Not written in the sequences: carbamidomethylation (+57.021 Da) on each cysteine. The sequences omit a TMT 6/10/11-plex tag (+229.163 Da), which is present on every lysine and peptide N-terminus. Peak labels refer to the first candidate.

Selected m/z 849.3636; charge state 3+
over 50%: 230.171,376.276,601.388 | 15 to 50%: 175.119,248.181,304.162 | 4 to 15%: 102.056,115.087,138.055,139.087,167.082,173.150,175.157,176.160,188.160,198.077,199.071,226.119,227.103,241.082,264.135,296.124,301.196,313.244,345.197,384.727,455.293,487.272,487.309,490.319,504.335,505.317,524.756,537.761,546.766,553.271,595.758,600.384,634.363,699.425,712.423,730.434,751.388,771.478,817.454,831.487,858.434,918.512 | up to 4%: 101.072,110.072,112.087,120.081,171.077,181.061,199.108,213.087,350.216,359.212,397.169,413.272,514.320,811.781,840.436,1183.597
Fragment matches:
ion	m/z
Q immonium	101.072
E immonium	102.056
R-NH3 immonium	112.087
whole tag	230.171
y3^2	301.196
y1	376.276
b1	397.169
b2-H3PO4	455.293
y2-NH3	487.309
y2	504.335
b2	553.271
y3	601.388
y4-H2O	712.423
y4	730.434
y5	831.487
y6	918.512
Top hit: S(ph)RPTS(ph)EGS(ph)DIESTEPQK
Est. probability: 60%
Alternatives: S(ph)RPT(ph)SEGS(ph)DIESTEPQK, 15%; S(ph)RPT(ph)S(ph)EGSDIESTEPQK, 10%; S(ph)RPTSEGS(ph)DIES(ph)TEPQK, 5%
Taxon: Homo sapiens
Observed mass: 2545.069 Da

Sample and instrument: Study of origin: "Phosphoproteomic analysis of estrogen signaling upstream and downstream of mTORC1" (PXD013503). Taxonomy: Homo sapiens. Spectra from Q Exactive.